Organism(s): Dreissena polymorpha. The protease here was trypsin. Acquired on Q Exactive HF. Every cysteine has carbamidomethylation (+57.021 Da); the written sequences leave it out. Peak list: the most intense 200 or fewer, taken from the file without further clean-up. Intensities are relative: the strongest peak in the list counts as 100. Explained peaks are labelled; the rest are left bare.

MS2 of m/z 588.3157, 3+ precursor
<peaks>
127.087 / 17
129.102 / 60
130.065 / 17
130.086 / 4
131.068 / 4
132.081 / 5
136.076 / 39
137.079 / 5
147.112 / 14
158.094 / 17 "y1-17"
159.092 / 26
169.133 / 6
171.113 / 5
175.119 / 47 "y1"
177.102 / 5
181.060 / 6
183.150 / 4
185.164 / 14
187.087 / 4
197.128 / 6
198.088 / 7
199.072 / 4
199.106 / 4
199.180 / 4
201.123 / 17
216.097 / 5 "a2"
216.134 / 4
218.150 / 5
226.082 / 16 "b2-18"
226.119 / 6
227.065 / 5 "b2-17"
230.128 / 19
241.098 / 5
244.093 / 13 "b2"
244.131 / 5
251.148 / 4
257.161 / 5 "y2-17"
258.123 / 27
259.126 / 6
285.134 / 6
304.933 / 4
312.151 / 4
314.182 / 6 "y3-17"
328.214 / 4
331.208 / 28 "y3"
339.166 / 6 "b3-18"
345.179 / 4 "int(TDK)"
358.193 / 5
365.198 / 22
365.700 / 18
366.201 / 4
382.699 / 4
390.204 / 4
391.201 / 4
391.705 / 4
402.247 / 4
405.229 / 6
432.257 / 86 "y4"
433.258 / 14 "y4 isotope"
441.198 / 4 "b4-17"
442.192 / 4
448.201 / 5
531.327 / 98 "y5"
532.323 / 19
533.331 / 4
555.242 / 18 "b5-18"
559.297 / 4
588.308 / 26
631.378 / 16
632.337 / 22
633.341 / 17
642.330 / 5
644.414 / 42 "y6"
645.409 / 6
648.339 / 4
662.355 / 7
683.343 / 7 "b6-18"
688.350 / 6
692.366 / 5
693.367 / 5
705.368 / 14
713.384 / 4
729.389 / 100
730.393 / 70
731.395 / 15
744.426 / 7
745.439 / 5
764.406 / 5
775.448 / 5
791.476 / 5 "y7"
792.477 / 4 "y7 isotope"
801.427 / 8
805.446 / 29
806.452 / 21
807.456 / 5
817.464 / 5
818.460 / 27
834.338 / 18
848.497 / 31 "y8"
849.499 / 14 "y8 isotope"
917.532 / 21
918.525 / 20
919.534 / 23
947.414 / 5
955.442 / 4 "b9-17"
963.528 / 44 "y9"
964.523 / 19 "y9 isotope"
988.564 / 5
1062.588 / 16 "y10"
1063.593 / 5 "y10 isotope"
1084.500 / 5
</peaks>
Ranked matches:
1. QDLTDKVDGFLVTGVR, 0.99
PTMs: none | Formula: C77H127N21O26 | Share of listed intensity explained: 36% | Backbone bonds with an ion: 10 of 15 | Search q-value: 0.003 | Organism: Dreissena polymorpha | Observed mass: 1761.925 Da | Order not fixed by the main ion series: Q1-D2, L3-K6, G14-V15